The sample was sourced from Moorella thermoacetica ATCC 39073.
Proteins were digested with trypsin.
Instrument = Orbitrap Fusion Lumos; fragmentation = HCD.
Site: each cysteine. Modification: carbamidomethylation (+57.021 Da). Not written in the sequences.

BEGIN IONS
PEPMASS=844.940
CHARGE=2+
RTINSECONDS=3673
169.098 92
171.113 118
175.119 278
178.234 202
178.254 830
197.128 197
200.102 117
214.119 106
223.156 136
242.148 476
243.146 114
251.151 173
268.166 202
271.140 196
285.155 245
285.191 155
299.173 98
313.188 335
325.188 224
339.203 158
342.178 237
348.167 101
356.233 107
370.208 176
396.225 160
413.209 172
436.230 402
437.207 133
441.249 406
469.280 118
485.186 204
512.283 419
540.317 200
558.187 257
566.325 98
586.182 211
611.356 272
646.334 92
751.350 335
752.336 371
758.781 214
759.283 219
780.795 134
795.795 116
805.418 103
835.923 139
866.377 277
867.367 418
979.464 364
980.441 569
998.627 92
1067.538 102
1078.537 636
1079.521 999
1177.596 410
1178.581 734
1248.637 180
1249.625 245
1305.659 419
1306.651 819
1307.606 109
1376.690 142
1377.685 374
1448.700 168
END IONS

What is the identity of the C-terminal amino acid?
Arginine, symbol R.

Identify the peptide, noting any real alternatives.
AAVAAGAVVIDNSNNFR
Confidence in the match: near certain, 99%
Also possible: none

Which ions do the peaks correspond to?
y1 at 175.119, y3 at 436.230, y6 at 751.350, y7 at 866.377, y8 at 979.464, y9 at 1078.537, y10 at 1177.596, y11 at 1248.637, y12 at 1305.659, y13 at 1376.690, b3 at 242.148, b4 at 313.188, b6 at 441.249, b7 at 512.283, b8 at 611.356, a4 at 285.191, p-H2O++ at 835.923, internal AAG at 200.102, internal AAGA at 271.140, internal VAAG at 299.173

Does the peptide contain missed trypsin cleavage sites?
No.

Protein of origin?
Aspartate-semialdehyde dehydrogenase (asd, Q2RJK9), residues 82 to 98 (other genes whose proteins hold it: 1).